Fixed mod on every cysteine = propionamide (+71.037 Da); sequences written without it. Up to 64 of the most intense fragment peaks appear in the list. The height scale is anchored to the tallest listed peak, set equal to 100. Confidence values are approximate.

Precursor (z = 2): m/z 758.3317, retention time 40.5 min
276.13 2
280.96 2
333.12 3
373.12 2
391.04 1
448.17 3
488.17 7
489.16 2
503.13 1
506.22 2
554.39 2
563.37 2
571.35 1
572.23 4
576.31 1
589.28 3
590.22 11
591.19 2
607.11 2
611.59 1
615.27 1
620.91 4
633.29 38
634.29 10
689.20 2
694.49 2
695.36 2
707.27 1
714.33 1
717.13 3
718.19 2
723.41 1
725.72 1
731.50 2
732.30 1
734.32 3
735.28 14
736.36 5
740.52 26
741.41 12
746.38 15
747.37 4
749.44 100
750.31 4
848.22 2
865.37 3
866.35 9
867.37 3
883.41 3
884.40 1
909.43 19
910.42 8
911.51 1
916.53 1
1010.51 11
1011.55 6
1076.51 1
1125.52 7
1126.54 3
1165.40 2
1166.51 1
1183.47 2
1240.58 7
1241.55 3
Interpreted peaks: 333.12 (y3); 448.17 (y4); 488.17 (b4-18); 576.31 (y5); 589.28 (b5-18); 590.22 (b5-17); 591.19 (b5-17 iso1); 620.91 (y11^2+); 633.29 (y6); 634.29 (y6 iso1); 694.49 (y12^2+); 746.38 (y7); 747.37 (y7 iso1); 749.44 (parent-18^2+); 865.37 (b7-18); 866.35 (b7-17); 867.37 (b7-17 iso1); 883.41 (b7); 884.40 (b7 iso1); 909.43 (y8); 910.42 (y8 iso1); 1010.51 (y9); 1011.55 (y9 iso1); 1125.52 (y10); 1126.54 (y10 iso1); 1183.47 (b10)
Putative peptide: QFDN(deam)TYIGQDGEK (confidence 0.99)
Modifications: deamidation on N4
Calculated monoisotopic mass: 1514.6525 Da
Intensity explained: 69%
Observed mass: 1514.649 Da
Order taken from the database: G11-K13

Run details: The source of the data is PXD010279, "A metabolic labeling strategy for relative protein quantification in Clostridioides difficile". Sample species: Clostridioides difficile 630. Recorded for this sample: strain: 630Δerm; material: cells; extract: cytosolic protein fraction; medium: brain heart infusion (BHI) complex medium; time: late exponential phase; internal standard: 15N-labelled cells grown on 15N-CDCM. The peptides come from proteins digested with trypsin. Measured on LTQ Orbitrap Velos (CID). Low-resolution MS/MS; allow 0.5 m/z on fragment masses.